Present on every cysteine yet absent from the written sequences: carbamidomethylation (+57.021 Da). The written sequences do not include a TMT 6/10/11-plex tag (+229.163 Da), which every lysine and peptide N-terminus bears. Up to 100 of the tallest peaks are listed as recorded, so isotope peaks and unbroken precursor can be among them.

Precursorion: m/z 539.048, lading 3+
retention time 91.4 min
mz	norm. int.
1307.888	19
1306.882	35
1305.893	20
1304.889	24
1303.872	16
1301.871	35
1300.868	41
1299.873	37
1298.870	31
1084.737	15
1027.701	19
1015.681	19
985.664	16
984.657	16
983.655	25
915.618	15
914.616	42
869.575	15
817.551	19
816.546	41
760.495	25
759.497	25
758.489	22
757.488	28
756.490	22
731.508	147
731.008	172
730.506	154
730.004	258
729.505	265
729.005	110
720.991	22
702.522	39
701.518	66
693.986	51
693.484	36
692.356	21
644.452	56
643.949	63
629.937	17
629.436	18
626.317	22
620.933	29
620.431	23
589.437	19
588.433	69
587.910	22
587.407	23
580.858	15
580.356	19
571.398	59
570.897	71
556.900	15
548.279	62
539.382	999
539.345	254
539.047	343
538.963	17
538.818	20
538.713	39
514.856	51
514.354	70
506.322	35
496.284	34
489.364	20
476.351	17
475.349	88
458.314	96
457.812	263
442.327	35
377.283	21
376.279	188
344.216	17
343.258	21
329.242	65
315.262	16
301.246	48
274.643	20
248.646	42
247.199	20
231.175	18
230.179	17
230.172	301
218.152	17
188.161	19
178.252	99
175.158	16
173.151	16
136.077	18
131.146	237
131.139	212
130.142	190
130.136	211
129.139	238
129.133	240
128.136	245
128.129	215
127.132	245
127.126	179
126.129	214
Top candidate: VIKDIIVK
Confidence in the match: firm
Modifications: only the fixed ones; Elemental formula: C68[13C]12H142N13[15N]3O17; Matched intensity: 56%; Backbone bonds with an ion: 7 of 7; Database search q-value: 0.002; From protein: Isoleucine--tRNA ligase (ileS, B8FT35); Position in protein: 72-79; Organism: Desulfitobacterium hafniense; Order taken from the database: none
Identified fragments: reporter ion = 126.129, reporter ion = 127.126, reporter ion = 127.132, reporter ion = 128.129, reporter ion = 128.136, reporter ion = 129.133, reporter ion = 129.139, reporter ion = 130.136, reporter ion = 130.142, reporter ion = 131.139, reporter ion = 131.146, intact tag = 230.172, intact tag isotope = 231.175, a1 = 301.246, b1 = 329.242, y1 = 376.279, y1 isotope = 377.283, b2 = 442.327, b4++ = 457.812, b4++ isotope = 458.314, y2 = 475.349, y2 isotope = 476.351, b5++ = 514.354, b5++ isotope = 514.856, prec+++ = 539.047, b6++ = 570.897, b6++ isotope = 571.398, y6++ = 587.407, y6++ isotope = 587.910, y3 = 588.433, y3 isotope = 589.437, b7++ = 620.431, b7++ isotope = 620.933, y7++ = 643.949, y7++ isotope = 644.452, y4 = 701.518, y4 isotope = 702.522, y5 = 816.546, y5 isotope = 817.551, b4 = 914.616, b4 isotope = 915.618, b5 = 1027.701

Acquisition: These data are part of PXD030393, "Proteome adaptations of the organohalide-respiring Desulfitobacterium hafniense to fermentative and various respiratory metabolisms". Species of origin: Desulfitobacterium hafniense DCB-2. Experimental condition: strain: DCB-2; material: cells; extract: OFF-Gel peptide fraction; fraction: 11. The peptides result from digestion with trypsin. MS2 spectra: HCD, acquired on Orbitrap Fusion Lumos.